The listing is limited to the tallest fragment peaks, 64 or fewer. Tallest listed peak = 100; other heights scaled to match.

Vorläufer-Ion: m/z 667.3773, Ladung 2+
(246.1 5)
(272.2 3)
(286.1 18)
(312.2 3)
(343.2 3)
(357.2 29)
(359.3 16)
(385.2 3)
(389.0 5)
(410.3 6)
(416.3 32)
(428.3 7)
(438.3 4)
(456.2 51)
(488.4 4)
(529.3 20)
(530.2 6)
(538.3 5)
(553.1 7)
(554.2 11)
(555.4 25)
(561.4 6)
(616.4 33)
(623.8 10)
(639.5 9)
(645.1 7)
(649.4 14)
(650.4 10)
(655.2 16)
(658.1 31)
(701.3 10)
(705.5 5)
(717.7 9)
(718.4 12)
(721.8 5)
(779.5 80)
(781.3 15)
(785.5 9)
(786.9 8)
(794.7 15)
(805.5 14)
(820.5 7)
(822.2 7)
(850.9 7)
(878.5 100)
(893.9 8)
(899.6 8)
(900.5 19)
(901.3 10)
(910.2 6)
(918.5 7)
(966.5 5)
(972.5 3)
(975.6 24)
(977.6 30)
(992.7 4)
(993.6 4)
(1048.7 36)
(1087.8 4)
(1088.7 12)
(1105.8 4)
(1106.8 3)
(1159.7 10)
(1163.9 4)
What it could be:
  (cam)-LDAVVYSLGLAR	very likely
Formula: C60H100N16O18
Calculated mass: 1332.7402 Da
Precursor error: -0.1 ppm
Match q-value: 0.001
Protein: Small ribosomal subunit protein uS4 (rpsD, A6QHQ3)
Species: Staphylococcus aureus
Peak labels:
(246.1 5) (y2)
(272.2 3) (none)
(286.1 18) (b2)
(312.2 3) (none)
(343.2 3) (none)
(357.2 29) (b3)
(359.3 16) (y3)
(385.2 3) (none)
(389.0 5) (none)
(410.3 6) (none)
(416.3 32) (y4)
(428.3 7) (a4)
(438.3 4) (b4-H2O)
(456.2 51) (b4)
(488.4 4) (none)
(529.3 20) (y5)
(530.2 6) (y5 iso1)
(538.3 5) (b5-NH3)
(553.1 7) (none)
(554.2 11) (none)
(555.4 25) (b5)
(561.4 6) (none)
(616.4 33) (y6)
(623.8 10) (none)
(639.5 9) (none)
(645.1 7) (none)
(649.4 14) (none)
(650.4 10) (none)
(655.2 16) (none)
(658.1 31) (precursor-H2O++)
(701.3 10) (none)
(705.5 5) (none)
(717.7 9) (none)
(718.4 12) (b6)
(721.8 5) (none)
(779.5 80) (y7)
(781.3 15) (none)
(785.5 9) (none)
(786.9 8) (none)
(794.7 15) (none)
(805.5 14) (b7)
(820.5 7) (none)
(822.2 7) (none)
(850.9 7) (none)
(878.5 100) (y8)
(893.9 8) (none)
(899.6 8) (none)
(900.5 19) (b8-H2O)
(901.3 10) (b8-H2O iso1)
(910.2 6) (none)
(918.5 7) (b8)
(966.5 5) (none)
(972.5 3) (none)
(975.6 24) (b9)
(977.6 30) (y9)
(992.7 4) (none)
(993.6 4) (none)
(1048.7 36) (y10)
(1087.8 4) (none)
(1088.7 12) (b10)
(1105.8 4) (none)
(1106.8 3) (none)
(1159.7 10) (b11)
(1163.9 4) (none)

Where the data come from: In terms of species, the sample is from Staphylococcus aureus subsp. aureus str. Newman. The sample: strain: Newman; material: cells; medium: chemically defined medium without methionine; treatment: methionine addition after methionine deprivation; dose: 10 mM methionine. Protease for the digest: trypsin. Fragment masses are of low resolution, good to about 0.5 m/z.